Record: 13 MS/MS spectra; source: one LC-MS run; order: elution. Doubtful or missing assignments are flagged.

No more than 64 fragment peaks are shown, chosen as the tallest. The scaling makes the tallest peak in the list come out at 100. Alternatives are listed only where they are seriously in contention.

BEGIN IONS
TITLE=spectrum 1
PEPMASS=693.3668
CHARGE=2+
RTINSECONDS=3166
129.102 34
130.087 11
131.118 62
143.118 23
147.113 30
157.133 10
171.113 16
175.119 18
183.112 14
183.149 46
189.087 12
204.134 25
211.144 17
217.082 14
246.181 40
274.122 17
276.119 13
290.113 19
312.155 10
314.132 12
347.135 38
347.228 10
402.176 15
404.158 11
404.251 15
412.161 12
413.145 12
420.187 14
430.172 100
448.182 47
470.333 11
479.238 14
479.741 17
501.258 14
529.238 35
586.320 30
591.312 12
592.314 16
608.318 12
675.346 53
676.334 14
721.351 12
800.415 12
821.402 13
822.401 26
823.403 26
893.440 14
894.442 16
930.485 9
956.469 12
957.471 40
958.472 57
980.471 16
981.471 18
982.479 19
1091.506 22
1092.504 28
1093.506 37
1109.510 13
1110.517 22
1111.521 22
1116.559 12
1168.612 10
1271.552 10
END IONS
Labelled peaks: 147.113 (y_1 +K); 204.134 (y_2 +G); 586.320 (y_6); 930.485 (y_9 +TKD); 1116.559 (y_11 +N(deam)A); 608.318 (y_12++ +V); 171.113 (b_2 +GI); 800.415 (b_8); 129.102 (y_1-H2O); 130.087 (y_1-NH3); 143.118 (a_2)
Peptide: GIVN(deam)ATKDPDAVGK
Estimated probability: 75%

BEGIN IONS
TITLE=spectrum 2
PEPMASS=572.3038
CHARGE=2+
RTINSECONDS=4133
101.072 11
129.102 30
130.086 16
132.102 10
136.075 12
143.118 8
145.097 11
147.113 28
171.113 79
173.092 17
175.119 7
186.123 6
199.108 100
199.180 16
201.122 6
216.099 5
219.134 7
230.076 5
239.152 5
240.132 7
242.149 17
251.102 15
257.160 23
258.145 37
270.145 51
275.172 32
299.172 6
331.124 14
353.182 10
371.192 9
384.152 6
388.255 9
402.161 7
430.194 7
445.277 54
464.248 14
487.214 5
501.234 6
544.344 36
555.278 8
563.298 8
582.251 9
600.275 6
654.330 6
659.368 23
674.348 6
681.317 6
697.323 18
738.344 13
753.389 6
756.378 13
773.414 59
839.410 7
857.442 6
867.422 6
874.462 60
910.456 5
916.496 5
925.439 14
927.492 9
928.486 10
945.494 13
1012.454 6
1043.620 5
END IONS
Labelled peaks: 147.113 (y_1 +K); 275.172 (y_2 +Q); 388.255 (y_3 +I); 445.277 (y_4 +G); 544.344 (y_5 +V); 659.368 (y_6 +D); 773.414 (y_7 +N); 874.462 (y_8 +T); 945.494 (y_9 +A); 199.108 (b_2 +(fo)-GI); 270.145 (b_3 +A); 371.192 (b_4 +T); 129.102 (y_1-H2O); 130.086 (y_1-NH3); 257.160 (y_2-H2O); 258.145 (y_2-NH3); 857.442 (y_8-NH3); 927.492 (y_9-H2O); 464.248 (y_9-H2O++); 353.182 (b_4-H2O); 582.251 (b_6-H2O); 681.317 (b_7-H2O); 738.344 (b_8-H2O); 171.113 (a_2); 242.149 (a_3); 563.298 (precursor-H2O++); 145.097 (int AT-CO); 173.092 (int AT); 216.099 (int TN); 230.076 (int ND); 299.172 (int GIQ); 331.124 (int TND); 402.161 (int ATND); 430.194 (int TNDV); 101.072 (Q immonium)
Peptide: (fo)-GIATNDVGIQK
Estimated probability: 90%
Chemical formula: C48H82N14O18; Precursor mass error: -0.1 ppm; Protein's organism: Mus musculus

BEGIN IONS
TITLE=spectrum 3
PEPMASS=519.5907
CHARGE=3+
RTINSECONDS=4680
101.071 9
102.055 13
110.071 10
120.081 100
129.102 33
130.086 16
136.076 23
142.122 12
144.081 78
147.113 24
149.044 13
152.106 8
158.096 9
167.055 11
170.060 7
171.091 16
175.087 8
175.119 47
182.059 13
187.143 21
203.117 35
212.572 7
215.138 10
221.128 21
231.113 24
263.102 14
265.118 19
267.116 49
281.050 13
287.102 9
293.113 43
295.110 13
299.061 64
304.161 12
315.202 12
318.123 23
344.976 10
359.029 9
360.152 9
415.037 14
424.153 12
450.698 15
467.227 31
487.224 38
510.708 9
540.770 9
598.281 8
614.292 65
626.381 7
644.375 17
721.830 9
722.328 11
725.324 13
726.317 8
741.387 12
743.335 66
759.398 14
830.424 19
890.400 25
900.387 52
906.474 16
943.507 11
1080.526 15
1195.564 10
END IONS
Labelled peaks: 147.113 (y_1 +K); 644.375 (y_6); 759.398 (y_7 +S(fo)); 906.474 (y_8 +F); 1080.526 (y_10 +SS); 540.770 (y_10++); 1195.564 (y_11 +D); 598.281 (y_11++); 722.328 (y_13++ +TF); 215.138 (b_2 +LT); 129.102 (y_1-H2O); 130.086 (y_1-NH3); 315.202 (y_3-NH3); 741.387 (y_7-H2O); 187.143 (a_2); 360.152 (int FS(fo)P); 120.081 (F immonium)
Peptide: LTFDSSFS(fo)PNTGKK
Estimated probability: 90%
Chemical formula: C69H105N17O24; Precursor mass error: -1.0 ppm; Protein's organism: Mus musculus

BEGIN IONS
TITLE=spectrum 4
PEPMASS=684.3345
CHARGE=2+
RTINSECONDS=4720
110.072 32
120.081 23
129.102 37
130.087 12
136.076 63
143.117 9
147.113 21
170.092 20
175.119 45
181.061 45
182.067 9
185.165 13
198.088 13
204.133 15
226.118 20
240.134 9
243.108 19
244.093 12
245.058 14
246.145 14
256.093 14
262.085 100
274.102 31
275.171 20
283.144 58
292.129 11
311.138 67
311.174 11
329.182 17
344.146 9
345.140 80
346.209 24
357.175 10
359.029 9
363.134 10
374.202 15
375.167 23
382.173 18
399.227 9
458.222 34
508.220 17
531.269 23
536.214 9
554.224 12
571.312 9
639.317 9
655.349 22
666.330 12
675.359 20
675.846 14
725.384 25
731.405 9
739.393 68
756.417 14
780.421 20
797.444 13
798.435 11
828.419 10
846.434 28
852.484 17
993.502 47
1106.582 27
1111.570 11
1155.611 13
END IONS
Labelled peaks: 147.113 (y_1 +K); 204.133 (y_2 +G); 275.171 (y_3 +A); 346.209 (y_4 +A); 731.405 (y_8); 846.434 (y_9 +S(fo)); 993.502 (y_10 +F); 1106.582 (y_11 +L); 262.085 (b_2 +NM(ox)); 375.167 (b_3 +L); 129.102 (y_1-H2O); 130.087 (y_1-NH3); 329.182 (y_4-NH3); 828.419 (y_9-H2O); 198.088 (b_2-CH4SO); 245.058 (b_2-NH3); 311.174 (b_3-CH4SO); 256.093 (int S(fo)GT-H2O); 274.102 (int S(fo)GT); 120.081 (F immonium)
Peptide: NM(ox)LFS(fo)GTNIAAGK
Estimated probability: 90%
Chemical formula: C58H94N16O20S; Precursor mass error: -0.5 ppm

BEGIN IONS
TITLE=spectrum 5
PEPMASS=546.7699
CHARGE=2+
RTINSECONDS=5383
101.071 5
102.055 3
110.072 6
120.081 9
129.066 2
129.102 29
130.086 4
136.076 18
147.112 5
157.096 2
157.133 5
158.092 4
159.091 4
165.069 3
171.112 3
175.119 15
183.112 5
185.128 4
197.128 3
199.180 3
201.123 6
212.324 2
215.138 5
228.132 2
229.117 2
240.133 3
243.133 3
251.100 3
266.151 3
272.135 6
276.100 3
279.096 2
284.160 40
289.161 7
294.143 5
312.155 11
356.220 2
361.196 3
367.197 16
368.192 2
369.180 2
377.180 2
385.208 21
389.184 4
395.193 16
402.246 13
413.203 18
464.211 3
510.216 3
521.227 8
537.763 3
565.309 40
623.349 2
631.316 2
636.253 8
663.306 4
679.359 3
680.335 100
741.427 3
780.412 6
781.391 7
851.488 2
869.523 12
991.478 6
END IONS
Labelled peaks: 175.119 (y_1 +R); 289.161 (y_2 +N); 402.246 (y_3 +L); 565.309 (y_4 +Y); 680.335 (y_5 +D); 991.478 (y_8 +D(-h2o)LT); 312.155 (b_3 +TD(-h2o)L); 413.203 (b_4 +T); 158.092 (y_1-NH3); 272.135 (y_2-NH3); 663.306 (y_5-NH3); 294.143 (b_3-H2O); 395.193 (b_4-H2O); 510.216 (b_5-H2O); 284.160 (a_3); 385.208 (a_4); 537.763 (precursor-H2O++); 197.128 (int LT-H2O); 215.138 (int LT); 279.096 (int DY); 136.076 (Y immonium)
Peptide: TD(-h2o)LTDYLNR
Estimated probability: 85%
Chemical formula: C47H73N13O17; Precursor mass error: +0.5 ppm; Protein's organism: Mus musculus

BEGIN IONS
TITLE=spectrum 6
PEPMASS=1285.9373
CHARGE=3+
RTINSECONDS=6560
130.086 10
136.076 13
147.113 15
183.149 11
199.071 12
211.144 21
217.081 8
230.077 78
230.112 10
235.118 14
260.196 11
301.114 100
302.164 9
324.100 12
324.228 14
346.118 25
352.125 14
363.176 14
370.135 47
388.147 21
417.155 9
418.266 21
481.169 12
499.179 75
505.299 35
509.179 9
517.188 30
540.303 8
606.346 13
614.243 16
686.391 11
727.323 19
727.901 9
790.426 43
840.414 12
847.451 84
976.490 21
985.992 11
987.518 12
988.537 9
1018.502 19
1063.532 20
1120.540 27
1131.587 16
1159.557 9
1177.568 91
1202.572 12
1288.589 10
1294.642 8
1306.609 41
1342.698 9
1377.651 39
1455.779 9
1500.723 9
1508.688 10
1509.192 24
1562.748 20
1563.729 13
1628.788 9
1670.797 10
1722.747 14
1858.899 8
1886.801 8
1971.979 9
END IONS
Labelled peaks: 147.113 (y_1 +K); 260.196 (y_2 +L); 418.266 (y_4 +GT); 505.299 (y_5 +S); 606.346 (y_6 +T); 790.426 (y_8 +PS); 847.451 (y_9 +G); 976.490 (y_10 +E); 1063.532 (y_11 +S); 1120.540 (y_12 +G); 1177.568 (y_13 +G); 1306.609 (y_14 +E); 1377.651 (y_15 +A); 1562.748 (y_17 +GQ); 1722.747 (y_18 +C(cam)); 1508.688 (y_29++); 230.077 (b_3 +(fo)-SGG); 301.114 (b_4 +A); 388.147 (b_5 +S); 517.188 (b_6 +E); 614.243 (b_7 +P); 727.323 (b_8 +L); 840.414 (b_9 +L); 1202.572 (b_12 +PHQ); 1628.788 (b_16); 985.992 (b_19++ +TQL); 130.086 (y_1-NH3); 1159.557 (y_13-H2O); 1288.589 (y_14-H2O); 370.135 (b_5-H2O); 499.179 (b_6-H2O); 183.149 (int PL-CO); 199.071 (int SE-H2O); 211.144 (int PL); 217.081 (int SE); 230.112 (int TQ); 235.118 (int PH); 324.100 (int YC(cam)); 324.228 (int PLL); 346.118 (int C(cam)GQ); 363.176 (int PHQ); 417.155 (int C(cam)GQA); 509.179 (int YC(cam)GQ); 136.076 (Y immonium); 1509.192 (y_29++ 13C)
Peptide: (fo)-SGGASEPLLPHQPSLETQLYC(cam)GQAEGGSEGPSTSGTLK
Estimated probability: 85%
Chemical formula: C162H255N45O62S; Precursor mass error: -0.1 ppm; Protein's organism: Mus musculus

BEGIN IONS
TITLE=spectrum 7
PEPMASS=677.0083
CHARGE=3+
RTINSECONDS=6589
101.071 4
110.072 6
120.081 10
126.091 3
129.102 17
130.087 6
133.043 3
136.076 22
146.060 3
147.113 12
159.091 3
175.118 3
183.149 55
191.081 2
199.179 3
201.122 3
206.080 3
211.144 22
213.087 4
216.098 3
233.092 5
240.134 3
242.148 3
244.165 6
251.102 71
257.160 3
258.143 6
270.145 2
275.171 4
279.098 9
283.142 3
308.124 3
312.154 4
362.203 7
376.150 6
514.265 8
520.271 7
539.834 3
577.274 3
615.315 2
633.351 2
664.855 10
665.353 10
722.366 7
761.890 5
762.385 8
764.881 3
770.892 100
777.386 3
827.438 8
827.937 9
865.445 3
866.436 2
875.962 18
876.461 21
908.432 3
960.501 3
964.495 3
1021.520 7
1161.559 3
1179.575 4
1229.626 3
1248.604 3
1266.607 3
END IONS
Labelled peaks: no assignments
Peptide: no confident match

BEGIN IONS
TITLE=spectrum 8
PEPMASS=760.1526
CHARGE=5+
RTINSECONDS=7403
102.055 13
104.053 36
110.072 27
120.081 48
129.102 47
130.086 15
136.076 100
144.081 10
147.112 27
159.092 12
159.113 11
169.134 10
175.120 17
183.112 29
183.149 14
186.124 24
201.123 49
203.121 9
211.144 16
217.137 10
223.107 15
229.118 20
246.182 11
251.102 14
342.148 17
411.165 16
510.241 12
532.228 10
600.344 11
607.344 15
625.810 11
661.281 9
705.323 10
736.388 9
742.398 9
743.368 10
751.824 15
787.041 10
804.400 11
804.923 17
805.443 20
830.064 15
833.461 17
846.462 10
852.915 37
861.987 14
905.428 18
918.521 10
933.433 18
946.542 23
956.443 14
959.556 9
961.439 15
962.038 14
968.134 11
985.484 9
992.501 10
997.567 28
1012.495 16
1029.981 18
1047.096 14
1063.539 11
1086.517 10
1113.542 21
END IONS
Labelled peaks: 147.112 (y_1 +K); 246.182 (y_2 +V); 607.344 (y_5 +PTY); 736.388 (y_6 +E); 1012.495 (y_8 +FE); 1113.542 (y_9 +T); 625.810 (y_10++ +H); 804.400 (y_13++ +PPY); 852.915 (y_14++ +P); 961.439 (y_16++ +GC(cam)); 1029.981 (y_17++ +H); 1086.517 (y_18++ +L); 229.118 (b_2 +EV); 129.102 (y_1-H2O); 130.086 (y_1-NH3); 102.055 (a_1); 201.123 (a_2); 104.053 (M immonium); 110.072 (H immonium); 120.081 (F immonium); 136.076 (Y immonium); 159.092 (W immonium)
Peptide: EVM(ox)SVPYASTN(deam)LEWLHGC(cam)PPPYHTFEEPTYVK at M+1
Estimated probability: 75%
Other contenders: EVMSVPYASTNLEW(ox)LHGC(cam)PPPYHTFEEPTYVK at M+2 - 10%
Protein's organism: Mus musculus

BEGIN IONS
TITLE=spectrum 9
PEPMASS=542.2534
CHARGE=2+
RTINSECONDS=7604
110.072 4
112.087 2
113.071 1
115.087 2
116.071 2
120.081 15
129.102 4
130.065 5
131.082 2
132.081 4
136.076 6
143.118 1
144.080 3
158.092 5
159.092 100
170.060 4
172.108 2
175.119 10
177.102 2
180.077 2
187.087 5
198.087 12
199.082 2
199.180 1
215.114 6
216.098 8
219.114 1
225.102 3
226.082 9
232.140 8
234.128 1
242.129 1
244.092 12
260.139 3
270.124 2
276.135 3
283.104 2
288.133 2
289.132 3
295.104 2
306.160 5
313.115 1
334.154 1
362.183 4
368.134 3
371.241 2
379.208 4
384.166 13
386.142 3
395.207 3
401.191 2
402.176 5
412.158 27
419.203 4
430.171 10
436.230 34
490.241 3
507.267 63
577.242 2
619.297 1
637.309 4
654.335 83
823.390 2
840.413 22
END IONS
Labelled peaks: 175.119 (y_1 +R); 232.140 (y_2 +G); 379.208 (y_3 +F); 436.230 (y_4 +G); 507.267 (y_5 +A); 654.335 (y_6 +F); 840.413 (y_7 +W); 244.092 (b_3 +(fo)-GGT); 430.171 (b_4 +W); 577.242 (b_5 +F); 158.092 (y_1-NH3); 215.114 (y_2-NH3); 362.183 (y_3-NH3); 419.203 (y_4-NH3); 490.241 (y_5-NH3); 637.309 (y_6-NH3); 823.390 (y_7-NH3); 226.082 (b_3-H2O); 412.158 (b_4-H2O); 216.098 (a_3); 402.176 (a_4); 219.114 (int FA); 260.139 (int TW-CO); 270.124 (int TW-H2O); 276.135 (int FAG); 288.133 (int TW); 306.160 (int WF-CO); 334.154 (int WF); 112.087 (R-NH3 immonium); 120.081 (F immonium); 159.092 (W immonium)
Peptide: (fo)-GGTWFAGFGR
Estimated probability: 80%
Other contenders: GGT(fo)WFAGFGR - 5%
These differ only in where the modification sits.
Protein's organism: Mus musculus

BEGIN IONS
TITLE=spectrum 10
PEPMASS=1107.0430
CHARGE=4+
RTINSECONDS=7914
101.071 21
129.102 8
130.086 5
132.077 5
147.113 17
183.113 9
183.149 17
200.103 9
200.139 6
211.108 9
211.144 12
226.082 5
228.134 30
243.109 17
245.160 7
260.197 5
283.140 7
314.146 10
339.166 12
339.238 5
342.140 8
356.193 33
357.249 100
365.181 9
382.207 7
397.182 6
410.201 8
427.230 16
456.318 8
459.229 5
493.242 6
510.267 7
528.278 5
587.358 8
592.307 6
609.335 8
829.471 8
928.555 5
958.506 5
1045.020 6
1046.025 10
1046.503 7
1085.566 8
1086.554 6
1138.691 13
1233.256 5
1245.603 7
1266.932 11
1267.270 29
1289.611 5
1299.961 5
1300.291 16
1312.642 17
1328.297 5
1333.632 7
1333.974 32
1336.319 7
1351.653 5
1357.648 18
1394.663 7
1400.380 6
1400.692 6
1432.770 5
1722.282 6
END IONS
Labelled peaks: 147.113 (y_1 +K); 260.197 (y_2 +L); 357.249 (y_3 +P); 456.318 (y_4 +V); 587.358 (y_5 +M); 928.555 (y_8 +VLE); 1138.691 (y_10 +PI); 1045.020 (y_18++); 1289.611 (y_22++); 1233.256 (y_32+++); 1266.932 (y_33+++ +T); 1299.961 (y_34+++ +V); 1333.632 (y_35+++ +T); 228.134 (b_2 +LN); 356.193 (b_3 +Q); 427.230 (b_4 +A); 528.278 (b_5 +T); 1085.566 (b_10); 129.102 (y_1-H2O); 130.086 (y_1-NH3); 339.238 (y_3-H2O); 211.108 (b_2-NH3); 339.166 (b_3-NH3); 410.201 (b_4-NH3); 510.267 (b_5-H2O); 609.335 (b_6-H2O); 200.139 (a_2); 183.149 (int PI-CO); 200.103 (int QA); 211.144 (int PI); 243.109 (int NQ); 314.146 (int NQA); 459.229 (int TSNR); 101.071 (Q immonium); 1267.270 (y_33+++ 13C); 1300.291 (y_34+++ 13C)
Peptide: LNQATVTSNRPGLFYGQC(cam)SEIC(pam)GSNHSFM(ox)PIVLEMVPLK
Estimated probability: 35%

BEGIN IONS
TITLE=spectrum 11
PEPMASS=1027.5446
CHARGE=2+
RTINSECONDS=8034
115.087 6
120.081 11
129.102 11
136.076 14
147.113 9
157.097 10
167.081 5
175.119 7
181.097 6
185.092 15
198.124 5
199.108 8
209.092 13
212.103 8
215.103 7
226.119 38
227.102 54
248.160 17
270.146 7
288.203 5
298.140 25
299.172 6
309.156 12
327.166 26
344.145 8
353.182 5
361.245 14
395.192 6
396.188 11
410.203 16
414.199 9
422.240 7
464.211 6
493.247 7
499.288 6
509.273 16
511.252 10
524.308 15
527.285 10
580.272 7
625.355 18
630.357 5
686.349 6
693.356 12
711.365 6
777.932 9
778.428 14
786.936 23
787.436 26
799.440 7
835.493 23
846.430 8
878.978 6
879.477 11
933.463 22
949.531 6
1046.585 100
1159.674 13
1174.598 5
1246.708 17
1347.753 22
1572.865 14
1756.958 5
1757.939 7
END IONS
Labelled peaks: 147.113 (y_1 +K); 248.160 (y_2 +T); 361.245 (y_3 +L); 524.308 (y_4 +Y); 625.355 (y_5 +T); 835.493 (y_7 +PI); 949.531 (y_8 +N); 1046.585 (y_9 +P); 1159.674 (y_10 +L); 1246.708 (y_11 +S); 1347.753 (y_12 +T); 1572.865 (y_14 +PQ); 786.936 (y_14++); 1756.958 (y_16 +PS); 878.978 (y_16++); 227.102 (b_2 +(fo)-TP); 298.140 (b_3 +A); 395.192 (b_4 +P); 129.102 (y_1-H2O); 777.932 (y_14-H2O++); 778.428 (y_14-NH3++); 209.092 (b_2-H2O); 464.211 (b_5-H2O); 199.108 (a_2); 270.146 (a_3); 157.097 (int PS-CO); 167.081 (int PS-H2O); 185.092 (int PS); 198.124 (int PQ-CO); 212.103 (int PN); 226.119 (int PQ); 309.156 (int PNP); 327.166 (int PQT); 353.182 (int PAPS); 410.203 (int PSPQ); 414.199 (int SPQT); 422.240 (int LPNP); 511.252 (int PSPQT); 527.285 (int PQTSL); 686.349 (int PNPITY); 136.076 (Y immonium); 787.436 (y_14++ 13C); 879.477 (y_16++ 13C)
Peptide: (fo)-TPAPSPQTSLPNPITYLTK
Estimated probability: 50%
Other contenders: T(fo)PAPSPQTSLPNPITYLTK - 35%
These differ only in where the modification sits.
Protein's organism: Mus musculus

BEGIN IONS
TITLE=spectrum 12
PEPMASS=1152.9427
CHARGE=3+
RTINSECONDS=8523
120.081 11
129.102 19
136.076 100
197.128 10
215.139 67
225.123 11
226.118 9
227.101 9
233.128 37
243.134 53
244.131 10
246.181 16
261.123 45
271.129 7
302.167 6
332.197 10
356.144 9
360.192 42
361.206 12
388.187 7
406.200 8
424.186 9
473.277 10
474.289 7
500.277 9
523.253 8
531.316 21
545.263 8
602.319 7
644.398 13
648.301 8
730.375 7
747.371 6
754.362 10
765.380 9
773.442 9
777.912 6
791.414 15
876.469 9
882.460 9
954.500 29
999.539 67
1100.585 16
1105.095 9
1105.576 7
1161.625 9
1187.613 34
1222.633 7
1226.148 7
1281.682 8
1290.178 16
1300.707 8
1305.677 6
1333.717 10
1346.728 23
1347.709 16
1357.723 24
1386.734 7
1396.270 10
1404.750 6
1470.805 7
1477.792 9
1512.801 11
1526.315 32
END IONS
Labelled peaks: 246.181 (y_2 +KV); 361.206 (y_3 +D); 474.289 (y_4 +L); 531.316 (y_5 +G); 644.398 (y_6 +L); 773.442 (y_7 +E); 999.539 (y_9 +PE); 500.277 (y_9++); 1100.585 (y_10 +T); 1187.613 (y_11 +S); 1300.707 (y_12 +I); 1357.723 (y_13 +G); 1470.805 (y_14 +L); 1105.095 (y_20++); 1161.625 (y_21++ +L); 1226.148 (y_22++ +E); 1290.178 (y_23++ +Q); 1346.728 (y_24++ +I); 1396.270 (y_25++ +V); 1477.792 (y_26++ +Y); 1526.315 (y_27++ +P); 243.134 (b_2 +EI); 406.200 (b_3 +Y); 765.380 (b_6 +PYV); 1404.750 (b_11); 791.414 (y_15-H2O++); 1281.682 (y_23-NH3++); 225.123 (b_2-H2O); 388.187 (b_3-H2O); 648.301 (b_5-H2O); 747.371 (b_6-H2O); 1386.734 (b_11-H2O); 215.139 (a_2); 227.101 (int PT(fo)); 233.128 (int YP-CO); 244.131 (int DK); 261.123 (int YP); 356.144 (int PEE); 360.192 (int PYV); 424.186 (int YPY); 473.277 (int PYVI); 523.253 (int YPYV); 730.375 (int PYVIQE); 136.076 (Y immonium)
Peptide: EIYPYVIQELRPT(fo)LNELGISTPEELGLDKV
Estimated probability: 80%

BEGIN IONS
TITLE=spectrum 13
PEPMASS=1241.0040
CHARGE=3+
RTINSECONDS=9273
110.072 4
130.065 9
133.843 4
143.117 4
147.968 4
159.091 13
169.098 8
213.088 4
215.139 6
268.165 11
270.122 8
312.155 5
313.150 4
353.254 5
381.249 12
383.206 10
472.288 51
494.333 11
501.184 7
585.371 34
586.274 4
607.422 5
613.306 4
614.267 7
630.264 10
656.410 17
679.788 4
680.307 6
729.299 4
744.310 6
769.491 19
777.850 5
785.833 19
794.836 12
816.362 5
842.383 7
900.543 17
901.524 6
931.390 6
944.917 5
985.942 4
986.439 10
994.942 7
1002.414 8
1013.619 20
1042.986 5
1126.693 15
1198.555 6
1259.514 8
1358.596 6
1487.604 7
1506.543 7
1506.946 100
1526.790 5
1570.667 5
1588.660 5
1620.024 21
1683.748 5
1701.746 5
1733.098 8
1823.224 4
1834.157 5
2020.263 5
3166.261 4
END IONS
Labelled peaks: 472.288 (y_4); 585.371 (y_5 +L); 656.410 (y_6 +A); 769.491 (y_7 +I); 900.543 (y_8 +M); 1013.619 (y_9 +I); 1126.693 (y_10 +L); 1506.946 (y_14); 1620.024 (y_15 +L); 1733.098 (y_16 +I); 1834.157 (y_17 +T); 2020.263 (y_18 +W); 215.139 (b_2 +LT); 816.362 (b_7); 931.390 (b_8 +D); 1002.414 (b_9 +A); 1259.514 (b_11 +QE); 630.264 (b_11++); 1358.596 (b_12 +V); 679.788 (b_12++); 1487.604 (b_13 +E); 744.310 (b_13++); 1588.660 (b_14 +T); 794.836 (b_14++); 1701.746 (b_15 +I); 994.942 (b_17++ +WT); 1570.667 (b_14-H2O); 785.833 (b_14-H2O++); 1683.748 (b_15-H2O); 842.383 (b_15-H2O++); 985.942 (b_17-H2O++); 986.439 (b_17-NH3++); 1042.986 (b_18-NH3++); 169.098 (int PA); 268.165 (int PAV); 381.249 (int LPAV); 494.333 (int PAVIL); 110.072 (H immonium); 159.091 (W immonium)
Peptide: LTHTS(fo)TM(ox)DAQEVETIWTILPAVILIMIALPSLR
Estimated probability: 40%
Other contenders: LTHT(fo)STM(ox)DAQEVETIWTILPAVILIMIALPSLR - 20%; LTHTST(fo)M(ox)DAQEVETIWTILPAVILIMIALPSLR - 20%
These differ only in where the modification sits.

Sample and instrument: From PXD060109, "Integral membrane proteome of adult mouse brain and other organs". Biological source: Mus musculus. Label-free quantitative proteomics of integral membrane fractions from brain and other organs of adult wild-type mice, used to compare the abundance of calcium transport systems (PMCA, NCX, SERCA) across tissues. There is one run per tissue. The sample: genotype: wild type; material: heart; extract: integral membrane fraction (carbonate-extracted); time: adult. The digesting enzyme was trypsin.